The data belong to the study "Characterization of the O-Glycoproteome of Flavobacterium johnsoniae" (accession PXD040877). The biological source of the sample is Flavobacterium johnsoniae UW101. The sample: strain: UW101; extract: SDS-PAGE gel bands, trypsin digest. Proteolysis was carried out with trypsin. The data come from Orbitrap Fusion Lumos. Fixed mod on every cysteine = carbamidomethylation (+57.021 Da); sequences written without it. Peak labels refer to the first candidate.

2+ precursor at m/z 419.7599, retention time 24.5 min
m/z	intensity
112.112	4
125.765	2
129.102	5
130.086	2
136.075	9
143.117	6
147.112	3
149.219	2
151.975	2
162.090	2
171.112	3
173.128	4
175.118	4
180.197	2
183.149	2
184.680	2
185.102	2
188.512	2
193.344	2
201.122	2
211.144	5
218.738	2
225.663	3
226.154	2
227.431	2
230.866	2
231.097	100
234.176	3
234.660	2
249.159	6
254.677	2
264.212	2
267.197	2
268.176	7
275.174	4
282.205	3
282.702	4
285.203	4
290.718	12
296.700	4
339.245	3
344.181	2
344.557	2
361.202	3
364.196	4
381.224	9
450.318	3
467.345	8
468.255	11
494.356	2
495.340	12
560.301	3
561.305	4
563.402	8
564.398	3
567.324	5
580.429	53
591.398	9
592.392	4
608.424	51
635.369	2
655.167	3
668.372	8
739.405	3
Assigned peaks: 231.097 is y2 +PD, 344.181 is y3 +L, 285.203 is b2 +KR, 495.340 is b4 +PL, 608.424 is b5 +L, 268.176 is b2-NH3, 591.398 is b5-NH3, 467.345 is a4, 580.429 is a5, 183.149 is int PL-CO, 211.144 is int PL
Assignment: KRPLLPD
Probability correct: 70%
Observed mass: 837.505 Da